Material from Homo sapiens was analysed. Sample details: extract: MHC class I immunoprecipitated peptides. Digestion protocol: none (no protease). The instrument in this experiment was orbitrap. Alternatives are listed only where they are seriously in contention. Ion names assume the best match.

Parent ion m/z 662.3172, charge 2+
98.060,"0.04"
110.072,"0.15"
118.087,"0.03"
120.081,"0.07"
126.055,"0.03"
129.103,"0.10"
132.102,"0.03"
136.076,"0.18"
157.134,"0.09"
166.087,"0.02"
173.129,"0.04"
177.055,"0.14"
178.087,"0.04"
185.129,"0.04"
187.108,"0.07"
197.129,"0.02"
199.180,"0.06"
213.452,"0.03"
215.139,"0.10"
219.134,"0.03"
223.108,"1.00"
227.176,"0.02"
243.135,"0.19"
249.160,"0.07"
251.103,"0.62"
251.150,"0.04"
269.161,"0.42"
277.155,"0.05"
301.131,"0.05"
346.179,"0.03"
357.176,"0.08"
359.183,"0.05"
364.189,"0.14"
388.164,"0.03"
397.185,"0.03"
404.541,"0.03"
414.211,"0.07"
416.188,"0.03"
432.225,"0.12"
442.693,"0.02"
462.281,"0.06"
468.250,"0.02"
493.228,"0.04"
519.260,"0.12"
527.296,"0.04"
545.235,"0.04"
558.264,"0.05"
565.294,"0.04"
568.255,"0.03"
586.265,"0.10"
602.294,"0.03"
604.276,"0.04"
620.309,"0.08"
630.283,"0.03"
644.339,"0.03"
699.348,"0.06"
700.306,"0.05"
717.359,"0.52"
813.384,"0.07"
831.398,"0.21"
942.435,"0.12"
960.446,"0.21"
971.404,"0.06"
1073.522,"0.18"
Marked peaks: 132.10 is y1+, 269.16 is y2+, 432.23 is y3+, 519.26 is y4+, 620.31 is y5+, 717.36 is y6+, 359.18 is y6++, 831.40 is y7+, 960.45 is y8+, 1073.52 is y9+, 251.10 is b2+, 364.19 is b3+, 493.23 is b4+, 251.15 is y2-H2O+, 602.29 is y5-H2O+, 699.35 is y6-H2O+, 813.38 is y7-H2O+, 942.44 is y8-H2O+, 346.18 is b3-H2O+, 223.11 is a2+, 215.14 is internal-LE-CO, 243.14 is internal-LE, 249.16 is internal-YL-CO, 277.16 is internal-YL, 301.13 is internal-YH, 357.18 is internal-LEN, 388.16 is internal-SYH, 586.27 is internal-PTSYH, 110.07 is imm(H), 136.08 is imm(Y)
Best hit: SYLENPTSYHL
Certainty: 99%
Not ruled out: none in contention
Calculated monoisotopic mass: 1322.6143 Da
Precursor error: +4.2 ppm
Intensity explained: 77%
Backbone bonds with an ion: 9 of 10
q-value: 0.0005
Protein: Transcription factor EB (TFEB, P19484)
Location: 74-84
Precursor neutral mass: 1322.620 Da